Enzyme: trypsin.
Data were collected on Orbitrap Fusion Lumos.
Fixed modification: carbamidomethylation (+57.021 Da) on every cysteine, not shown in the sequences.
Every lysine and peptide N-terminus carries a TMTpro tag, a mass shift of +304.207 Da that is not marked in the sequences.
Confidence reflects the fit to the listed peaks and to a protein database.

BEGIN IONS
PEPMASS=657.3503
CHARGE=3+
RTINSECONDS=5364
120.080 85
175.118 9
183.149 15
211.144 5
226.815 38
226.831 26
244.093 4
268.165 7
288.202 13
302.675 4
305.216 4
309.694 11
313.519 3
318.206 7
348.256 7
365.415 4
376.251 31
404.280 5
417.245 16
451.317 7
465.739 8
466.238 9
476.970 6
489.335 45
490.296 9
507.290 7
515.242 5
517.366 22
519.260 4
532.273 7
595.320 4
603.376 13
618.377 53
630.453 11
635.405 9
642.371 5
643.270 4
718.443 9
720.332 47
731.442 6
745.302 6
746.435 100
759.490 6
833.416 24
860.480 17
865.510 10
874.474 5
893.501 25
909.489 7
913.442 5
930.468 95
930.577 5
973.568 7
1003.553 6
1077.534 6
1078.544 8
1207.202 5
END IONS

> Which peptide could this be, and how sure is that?
* AIEQFFPIGMDEIR (prob. 0.99)

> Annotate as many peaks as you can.
b(4)+ (746.435), y(8)+ (930.468), immonium F (120.080), b(3)+ (618.377), y(6)+ (720.332), b(2)+ (489.335), b(1)+ (376.251), b(5)+ (893.501), y(7)+ (833.416), y(3)+ (417.245), internal-PI-CO (183.149), y(2)+ (288.202), a(5)+ (865.510), a(4)+ (718.443), y(1)+ (175.118), y(8)++ iso1 (466.238), y(8)++ (465.739), y(9)+ iso1 (1078.544), a(1)+ (348.256), y(4)+ (532.273), internal-PIG (268.165), y(9)+ (1077.534), y(8)-NH3+ (913.442), y(4)-NH3+ (515.242), internal-PI (211.144), whole tag (305.216), internal-PIGMDE (643.270)

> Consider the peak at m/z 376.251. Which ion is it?
m/z 376.251 is labelled b(1)+, which refers to the first residue (A), charge 1+.